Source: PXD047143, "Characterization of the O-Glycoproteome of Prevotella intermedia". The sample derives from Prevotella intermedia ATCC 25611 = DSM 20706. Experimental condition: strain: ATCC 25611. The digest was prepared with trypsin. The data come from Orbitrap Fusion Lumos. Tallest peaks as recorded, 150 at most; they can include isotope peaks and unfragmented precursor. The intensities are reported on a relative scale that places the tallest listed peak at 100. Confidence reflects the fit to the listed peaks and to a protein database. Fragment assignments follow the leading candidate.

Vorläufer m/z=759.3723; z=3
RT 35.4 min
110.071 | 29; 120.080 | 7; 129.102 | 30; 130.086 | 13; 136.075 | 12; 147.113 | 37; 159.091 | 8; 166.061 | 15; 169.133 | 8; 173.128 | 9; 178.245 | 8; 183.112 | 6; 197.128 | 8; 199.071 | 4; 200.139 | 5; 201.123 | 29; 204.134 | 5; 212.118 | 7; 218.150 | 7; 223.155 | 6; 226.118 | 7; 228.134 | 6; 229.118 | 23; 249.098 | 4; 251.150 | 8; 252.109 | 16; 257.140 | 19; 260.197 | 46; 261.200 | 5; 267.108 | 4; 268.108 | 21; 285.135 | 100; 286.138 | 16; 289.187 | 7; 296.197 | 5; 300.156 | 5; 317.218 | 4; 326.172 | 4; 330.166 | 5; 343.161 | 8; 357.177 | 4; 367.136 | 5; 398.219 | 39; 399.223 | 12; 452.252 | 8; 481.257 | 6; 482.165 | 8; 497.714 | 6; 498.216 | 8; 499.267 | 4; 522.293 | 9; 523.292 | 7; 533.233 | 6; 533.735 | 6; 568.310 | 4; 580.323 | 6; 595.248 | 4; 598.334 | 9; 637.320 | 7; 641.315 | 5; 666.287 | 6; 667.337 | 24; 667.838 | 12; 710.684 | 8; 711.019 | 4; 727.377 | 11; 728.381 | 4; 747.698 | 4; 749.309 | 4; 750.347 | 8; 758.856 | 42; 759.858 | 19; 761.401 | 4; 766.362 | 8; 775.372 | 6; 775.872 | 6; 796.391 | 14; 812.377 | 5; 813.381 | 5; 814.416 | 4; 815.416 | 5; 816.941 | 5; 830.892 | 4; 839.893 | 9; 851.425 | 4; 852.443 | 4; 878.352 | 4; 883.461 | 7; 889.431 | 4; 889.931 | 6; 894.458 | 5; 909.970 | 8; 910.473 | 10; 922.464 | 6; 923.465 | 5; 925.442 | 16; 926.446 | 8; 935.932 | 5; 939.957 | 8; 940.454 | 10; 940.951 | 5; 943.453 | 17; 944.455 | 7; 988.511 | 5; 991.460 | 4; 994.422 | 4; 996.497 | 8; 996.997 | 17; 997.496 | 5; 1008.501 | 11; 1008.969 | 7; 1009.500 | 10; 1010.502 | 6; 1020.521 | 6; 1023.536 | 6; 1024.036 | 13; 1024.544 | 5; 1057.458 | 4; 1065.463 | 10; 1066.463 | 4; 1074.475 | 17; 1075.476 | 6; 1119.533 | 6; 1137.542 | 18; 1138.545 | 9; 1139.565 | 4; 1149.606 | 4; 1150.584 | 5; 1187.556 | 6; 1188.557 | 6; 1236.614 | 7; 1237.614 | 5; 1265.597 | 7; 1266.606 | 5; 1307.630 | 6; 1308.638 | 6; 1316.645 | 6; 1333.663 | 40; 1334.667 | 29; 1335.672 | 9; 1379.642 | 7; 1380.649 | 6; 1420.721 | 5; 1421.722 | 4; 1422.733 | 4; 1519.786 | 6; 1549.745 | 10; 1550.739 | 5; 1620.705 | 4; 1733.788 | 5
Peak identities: 147.113 is y1+, 260.197 is y2+, 522.293 is y4+, 637.320 is y5+, 766.362 is y6+, 894.458 is y7+, 1008.501 is y8+, 1137.542 is y9+, 1236.614 is y10+, 1333.663 is y11+, 667.337 is y11++, 1549.745 is y13+, 775.372 is y13++, 839.893 is y14++, 889.431 is y15++, 939.957 is y16++, 996.497 is y17++, 285.135 is b2+, 398.219 is b3+, 499.267 is b4+, 598.334 is b5+, 727.377 is b6+, 814.416 is b7+, 943.453 is b8+, 1139.565 is b10+, 1008.969 is b17++, 129.102 is y1-H2O+, 130.086 is y1-NH3+, 1119.533 is y9-H2O+, 1316.645 is y11-NH3+, 830.892 is y14-H2O++, 481.257 is b4-H2O+, 580.323 is b5-H2O+, 925.442 is b8-H2O+, 257.140 is a2+, 169.133 is internal PV-CO, 173.128 is internal TV-CO, 183.112 is internal TV-H2O, 197.128 is internal PV, 201.123 is internal TV, 223.155 is internal HL-CO, 229.118 is internal VE, 251.150 is internal HL, 326.172 is internal EPV, 330.166 is internal TVE, 343.161 is internal VEN, 568.310 is internal PVENK, 110.071 is immonium H, 120.080 is immonium F, 261.200 is y2+ M+1, 286.138 is b2+ M+1, 399.223 is b3+ M+1, 667.838 is y11++ M+1, 728.381 is b6+ M+1, 775.872 is y13++ M+1, 889.931 is y15++ M+1, 926.446 is b8-H2O+ M+1, 940.454 is y16++ M+1, 940.951 is y16++ M+2, 944.455 is b8+ M+1, 996.997 is y17++ M+1, 997.496 is y17++ M+2, 1009.500 is y8+ M+1, 1010.502 is y8+ M+2, 1138.545 is y9+ M+1, 1237.614 is y10+ M+1, 1334.667 is y11+ M+1, 1335.672 is y11+ M+2, 1550.739 is y13+ M+1
Interpretation: FHLTVESEPVENKEDFDIK
Chance of being right: 99%
PTMs: none
Calculated monoisotopic mass: 2275.1008 Da
Mass error: -2.5 ppm
Explained intensity: 61%
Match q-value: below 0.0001